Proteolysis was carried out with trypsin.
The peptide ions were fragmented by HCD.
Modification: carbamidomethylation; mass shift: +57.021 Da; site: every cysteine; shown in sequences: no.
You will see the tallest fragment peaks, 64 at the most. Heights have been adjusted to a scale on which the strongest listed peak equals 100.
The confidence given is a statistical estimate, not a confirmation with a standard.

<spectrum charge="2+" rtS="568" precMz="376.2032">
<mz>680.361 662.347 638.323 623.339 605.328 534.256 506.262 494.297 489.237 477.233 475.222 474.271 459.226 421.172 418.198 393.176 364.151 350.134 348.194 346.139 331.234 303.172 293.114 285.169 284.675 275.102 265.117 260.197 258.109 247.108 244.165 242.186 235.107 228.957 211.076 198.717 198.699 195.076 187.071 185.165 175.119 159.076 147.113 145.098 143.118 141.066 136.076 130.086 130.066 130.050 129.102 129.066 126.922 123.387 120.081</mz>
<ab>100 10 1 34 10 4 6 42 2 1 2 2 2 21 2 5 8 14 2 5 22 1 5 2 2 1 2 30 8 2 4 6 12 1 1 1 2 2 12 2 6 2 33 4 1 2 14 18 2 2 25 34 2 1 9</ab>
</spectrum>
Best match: AGEYALK - 0.99
Monoisotopic mass: 750.3912 Da | Mass error: +0.9 ppm | Bond coverage: 6 of 6 | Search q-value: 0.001 | Observed mass: 750.392 Da | Order not fixed by the main ion series: none
Fragment ions: 680.36: y6 | 494.30: y4 | 623.34: y5 | 129.07: b2 | 147.11: y1 | 260.20: y2 | 129.10: y1-H2O | 331.23: y3 | 421.17: b4 | 130.09: y1-NH3 | 136.08: immonium Y | 350.13: int(GEY) | 235.11: int(YA) | 187.07: int(GE) | 605.33: y5-H2O | 662.35: y6-H2O | 258.11: b3 | 364.15: int(EYA) | 242.19: y2-H2O | 346.14: int(EYA-H2O) | 393.18: a4 | 293.11: int(EY) | 348.19: int(YAL) | 159.08: int(GE-CO) | 265.12: int(EY-CO) | 275.10: int(EY-H2O) | 477.23: int(EYAL)